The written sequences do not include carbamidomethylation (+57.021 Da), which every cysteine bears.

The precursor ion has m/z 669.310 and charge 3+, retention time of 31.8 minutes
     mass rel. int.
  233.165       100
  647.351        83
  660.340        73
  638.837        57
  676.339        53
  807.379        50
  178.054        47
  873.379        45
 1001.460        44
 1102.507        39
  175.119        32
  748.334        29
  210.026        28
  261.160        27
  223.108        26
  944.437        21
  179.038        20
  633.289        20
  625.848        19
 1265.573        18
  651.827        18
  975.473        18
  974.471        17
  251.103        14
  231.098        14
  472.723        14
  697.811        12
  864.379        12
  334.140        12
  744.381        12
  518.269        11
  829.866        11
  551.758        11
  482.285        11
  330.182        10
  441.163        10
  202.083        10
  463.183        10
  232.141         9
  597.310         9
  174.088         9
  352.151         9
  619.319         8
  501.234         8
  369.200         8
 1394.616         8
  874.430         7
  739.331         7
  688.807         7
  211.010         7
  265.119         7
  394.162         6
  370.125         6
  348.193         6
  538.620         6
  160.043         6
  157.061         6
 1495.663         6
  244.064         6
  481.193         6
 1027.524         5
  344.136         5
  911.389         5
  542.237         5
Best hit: FLSYTEYTGHMGTGQASR
Reliability: 0.99
Mods: none | Elemental formula: C87H128N24O29S | Share of listed intensity explained: 57% | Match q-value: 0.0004 | Protein: Surface-adhesin protein E-like domain-containing protein (NITINOP_2099, A0A0S4KTG8) | Residues: 105-122 | Stretches of unproven order: F1-L2, G14-S17
Peak annotations: 233.165 a2; 676.339 y7; 807.379 y8; 873.379 y16++; 1001.460 y10; 1102.507 y11; 175.119 y1; 748.334 y14++; 261.160 b2; 223.108 internal SY-CO; 944.437 y9; 633.289 y12++; 1265.573 y12; 251.103 internal SY; 231.098 internal TE; 472.723 y9++; 697.811 y13++; 864.379 b16-NH3++; 334.140 internal SYT-H2O; 518.269 y5; 829.866 y15++; 551.758 y11++; 330.182 b3-H2O; 352.151 internal SYT; 619.319 y6; 501.234 y10++; 1394.616 y13; 739.331 y14-H2O++; 688.807 y13-H2O++; 265.119 internal YT; 394.162 internal YTE; 348.193 b3; 1495.663 y14; 481.193 internal SYTE

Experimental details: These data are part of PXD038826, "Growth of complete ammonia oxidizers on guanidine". The sample comes from Candidatus Nitrospira inopinata. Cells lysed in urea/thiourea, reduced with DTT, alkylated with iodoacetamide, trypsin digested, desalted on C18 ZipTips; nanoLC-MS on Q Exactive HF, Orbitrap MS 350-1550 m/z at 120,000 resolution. The enzyme used for digestion was trypsin. The instrument was Q Exactive HF, and the fragmentation method was HCD.